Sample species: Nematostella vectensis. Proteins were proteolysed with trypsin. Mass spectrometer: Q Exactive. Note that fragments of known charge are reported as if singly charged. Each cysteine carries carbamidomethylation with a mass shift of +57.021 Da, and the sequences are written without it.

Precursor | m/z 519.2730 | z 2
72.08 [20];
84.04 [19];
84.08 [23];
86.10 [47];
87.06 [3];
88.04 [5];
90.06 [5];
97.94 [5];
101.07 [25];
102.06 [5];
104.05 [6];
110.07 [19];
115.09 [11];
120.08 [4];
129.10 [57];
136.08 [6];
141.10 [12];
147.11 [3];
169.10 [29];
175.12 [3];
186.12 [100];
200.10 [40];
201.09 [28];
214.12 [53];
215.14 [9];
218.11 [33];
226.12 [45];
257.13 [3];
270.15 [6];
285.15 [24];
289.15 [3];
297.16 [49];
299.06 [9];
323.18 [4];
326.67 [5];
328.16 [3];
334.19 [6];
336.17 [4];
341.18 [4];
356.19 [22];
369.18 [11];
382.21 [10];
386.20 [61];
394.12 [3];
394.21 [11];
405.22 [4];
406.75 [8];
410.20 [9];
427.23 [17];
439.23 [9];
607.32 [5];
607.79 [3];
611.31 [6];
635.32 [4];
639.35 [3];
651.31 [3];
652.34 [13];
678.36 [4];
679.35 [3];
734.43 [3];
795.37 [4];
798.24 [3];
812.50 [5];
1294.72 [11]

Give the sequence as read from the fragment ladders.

The 2+ precursor ion, m/z 519.2730, has neutral mass 1036.531 Da.

y ladder, read from the C-terminal end, beginning with water plus a proton (19.018):
y1 90.06: +71.04 = A
y2 218.11: +128.05 = Q
y3 289.15: +71.04 = A
y4 386.20: +97.05 = P
y6 611.31: +225.11 = possibly P + Q
From the end of the y ladder to the whole peptide (MH+): 426.23 = unidentified residues

b fragments, read from the N-terminus, starting with one proton (1.007):
b2 214.12: +213.11 = possibly G + R, or N + V
b3 285.15: +71.03 = A
b4 356.19: +71.04 = A
b5 427.23: +71.04 = A
b7 652.34: +225.11 = possibly P + Q

What the steps support is {213.11}AAA{225.11}PAQA; they leave the rest open.

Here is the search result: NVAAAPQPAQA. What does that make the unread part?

The gap of 213.11 is NV, calculated 213.111.
The gap of 225.11 is PQ, calculated 225.111.
Whole peptide: calculated 1036.530 Da, measured 1036.531.

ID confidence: 99%
Ions assigned: 186.12 (a2); 386.20 (y4); 214.12 (b2); 297.16 (internal-APQ); 226.12 (internal-PQ); 200.10 (y2-18); 218.11 (y2); 169.10 (internal-AP); 201.09 (y2-17); 101.07 (Q immonium); 285.15 (b3); 356.19 (b4); 72.08 (V immonium); 84.04 (Q-17 immonium); 427.23 (b5); 652.34 (b7); 141.10 (internal-AP-28); 369.18 (y4-17); 394.21 (internal-APQP); 410.20 (b5-17); 611.31 (y6); 90.06 (y1); 635.32 (b7-17); 87.06 (a1); 289.15 (y3)